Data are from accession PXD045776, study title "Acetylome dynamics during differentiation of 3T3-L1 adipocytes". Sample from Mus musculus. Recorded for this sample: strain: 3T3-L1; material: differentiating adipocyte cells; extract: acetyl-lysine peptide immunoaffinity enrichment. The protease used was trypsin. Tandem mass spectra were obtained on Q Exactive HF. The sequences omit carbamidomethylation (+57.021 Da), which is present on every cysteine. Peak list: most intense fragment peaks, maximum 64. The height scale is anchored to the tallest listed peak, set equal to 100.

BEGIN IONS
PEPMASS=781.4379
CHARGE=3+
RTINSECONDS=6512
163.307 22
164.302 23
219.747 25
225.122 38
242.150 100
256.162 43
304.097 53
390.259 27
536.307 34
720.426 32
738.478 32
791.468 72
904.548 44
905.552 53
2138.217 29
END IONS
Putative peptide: LQQLEDKLNNELLAK[Propionyl]FLEK
How sure: low, 40%
Not ruled out: other [low, 60%]
Precursor neutral mass: 2341.292 Da
Peaks accounted for:
225.12,b2-NH3
242.15,b2
536.31,y4
720.43,y5
791.47,y6
904.55,y7